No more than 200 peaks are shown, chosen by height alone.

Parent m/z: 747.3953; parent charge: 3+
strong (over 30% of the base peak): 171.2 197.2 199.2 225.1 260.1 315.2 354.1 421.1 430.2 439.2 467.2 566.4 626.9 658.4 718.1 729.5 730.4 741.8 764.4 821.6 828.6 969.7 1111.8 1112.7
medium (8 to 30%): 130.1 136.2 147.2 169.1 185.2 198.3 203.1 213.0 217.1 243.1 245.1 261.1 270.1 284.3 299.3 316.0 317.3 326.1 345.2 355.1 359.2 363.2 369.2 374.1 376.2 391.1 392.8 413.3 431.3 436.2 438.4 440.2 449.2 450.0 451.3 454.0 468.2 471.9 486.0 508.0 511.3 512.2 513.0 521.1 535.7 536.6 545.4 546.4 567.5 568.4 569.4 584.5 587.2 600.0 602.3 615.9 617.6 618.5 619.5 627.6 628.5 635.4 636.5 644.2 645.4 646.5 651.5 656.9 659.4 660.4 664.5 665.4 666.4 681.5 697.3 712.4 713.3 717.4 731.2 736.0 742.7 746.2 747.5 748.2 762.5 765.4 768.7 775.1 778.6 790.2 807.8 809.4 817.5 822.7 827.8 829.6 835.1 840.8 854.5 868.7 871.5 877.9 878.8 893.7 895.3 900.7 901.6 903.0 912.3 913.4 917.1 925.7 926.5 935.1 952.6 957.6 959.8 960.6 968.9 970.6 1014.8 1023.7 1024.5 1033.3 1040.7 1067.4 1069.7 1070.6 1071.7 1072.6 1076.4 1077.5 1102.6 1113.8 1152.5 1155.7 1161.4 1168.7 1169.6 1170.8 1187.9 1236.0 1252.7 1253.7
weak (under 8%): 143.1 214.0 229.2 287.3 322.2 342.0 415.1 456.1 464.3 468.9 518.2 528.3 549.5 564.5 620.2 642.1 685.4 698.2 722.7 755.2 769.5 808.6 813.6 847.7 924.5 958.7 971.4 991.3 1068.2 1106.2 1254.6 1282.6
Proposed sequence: MAGMPVGPLSLNDEVALDLGLK [almost certain, 99%]
Mods: none
Error: +2.2 ppm
Share of listed intensity explained: 18%
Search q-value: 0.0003
Observed mass: 2239.164 Da
Order not fixed by the main ion series: M1-A2, G3-M4, P5-V6, P8-L9, S10-N12, G20-L21
Annotation:
- 147.2: y1
- 203.1: b2
- 260.1: y2 or b3
- 317.3: y3
- 391.1: b4
- 430.2: y4
- 431.3: y4 iso1
- 545.4: y5
- 587.2: b6
- 644.2: b7
- 658.4: y6
- 659.4: y6 iso1
- 729.5: y7
- 741.8: p-H2O+++
- 827.8: y16++
- 828.6: y8
- 829.6: y8 iso1
- 854.5: b9
- 925.7: y18++
- 957.6: y9
- 958.7: y9 iso1
- 1072.6: y10

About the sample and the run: organism=Methylorubrum extorquens PA1. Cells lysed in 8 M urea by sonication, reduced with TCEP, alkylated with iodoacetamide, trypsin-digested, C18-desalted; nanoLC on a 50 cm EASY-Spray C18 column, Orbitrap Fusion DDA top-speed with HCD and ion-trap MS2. Conditions of this sample: strain: PA1; material: bacterial cells. Digestion: trypsin. These are HCD spectra acquired on Orbitrap Fusion. Fragment tolerance: 0.5 m/z.